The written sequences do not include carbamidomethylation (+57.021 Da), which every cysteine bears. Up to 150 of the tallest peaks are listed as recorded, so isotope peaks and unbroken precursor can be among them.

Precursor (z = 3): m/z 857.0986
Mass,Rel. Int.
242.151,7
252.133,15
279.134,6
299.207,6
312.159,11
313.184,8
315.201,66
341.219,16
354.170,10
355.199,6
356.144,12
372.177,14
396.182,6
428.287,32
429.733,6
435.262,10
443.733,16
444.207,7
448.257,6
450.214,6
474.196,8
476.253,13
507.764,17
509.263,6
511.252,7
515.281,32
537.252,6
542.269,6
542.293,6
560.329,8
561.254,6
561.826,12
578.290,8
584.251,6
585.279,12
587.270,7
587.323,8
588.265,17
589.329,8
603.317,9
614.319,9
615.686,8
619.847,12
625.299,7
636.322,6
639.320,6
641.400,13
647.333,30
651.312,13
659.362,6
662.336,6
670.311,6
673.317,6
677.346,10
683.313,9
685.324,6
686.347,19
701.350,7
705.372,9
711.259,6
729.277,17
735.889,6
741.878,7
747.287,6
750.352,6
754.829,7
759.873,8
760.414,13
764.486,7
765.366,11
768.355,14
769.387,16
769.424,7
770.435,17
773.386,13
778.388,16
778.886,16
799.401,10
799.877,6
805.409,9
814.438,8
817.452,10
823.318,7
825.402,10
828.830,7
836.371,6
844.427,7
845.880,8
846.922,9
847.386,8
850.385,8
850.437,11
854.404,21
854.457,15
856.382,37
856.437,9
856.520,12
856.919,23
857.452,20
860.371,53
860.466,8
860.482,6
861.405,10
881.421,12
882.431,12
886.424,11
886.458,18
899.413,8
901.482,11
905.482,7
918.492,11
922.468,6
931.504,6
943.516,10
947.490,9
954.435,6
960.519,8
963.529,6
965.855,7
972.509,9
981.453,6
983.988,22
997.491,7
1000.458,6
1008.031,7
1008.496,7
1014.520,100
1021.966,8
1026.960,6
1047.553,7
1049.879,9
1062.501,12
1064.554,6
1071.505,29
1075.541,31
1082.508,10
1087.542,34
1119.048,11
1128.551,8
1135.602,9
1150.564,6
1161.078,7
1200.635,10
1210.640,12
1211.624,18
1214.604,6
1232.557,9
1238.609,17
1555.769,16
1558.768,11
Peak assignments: 315.20 is y3, 428.29 is y4, 641.40 is y6, 770.44 is y7, 901.48 is y8, 972.51 is y9, 1087.54 is y10, 1200.64 is y11, 1555.77 is y14, 778.39 is y14++, 587.27 is b5, 686.35 is b6, 773.39 is b7, 886.46 is b8, 443.73 is b8++, 1014.52 is b9, 507.76 is b9++, 685.32 is b12++, 741.88 is b13++, 799.40 is b14++, 1021.97 is b18++, 1071.51 is b19++, 769.39 is y14-H2O++, 997.49 is b9-NH3, 1062.50 is b19-H2O++, 1119.05 is b20-H2O++, 356.14 is int(PEE), 372.18 is int(EEL), 778.89 is y14++ isotope
Call: TDRVDVSLQPEELDAMENVLPAK
P(correct): 0.99
Molecular formula: C109H181N29O40S
Precursor mass error: -0.1 ppm
Backbone bonds with an ion: 14 of 22
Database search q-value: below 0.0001
Residues the ladder does not order: T1-D5, P10-E12, P21-K23
Probable second peptide in the scan: LAQYYEWLTLEER, 2+, precursor 857.43. Ions: 476.25 is b4, 647.33 is y5, 768.36 is b6, 954.44 is b7, 1075.54 is y8, 1238.61 is y9

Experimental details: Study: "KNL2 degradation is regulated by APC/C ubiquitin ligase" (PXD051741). The sample is from Arabidopsis thaliana. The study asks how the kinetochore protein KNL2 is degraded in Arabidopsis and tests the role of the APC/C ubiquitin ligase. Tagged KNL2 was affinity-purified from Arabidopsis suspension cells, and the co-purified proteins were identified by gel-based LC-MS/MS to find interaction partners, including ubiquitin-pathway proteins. The protease used was trypsin. The mass spectrometer used for acquisition was maXis.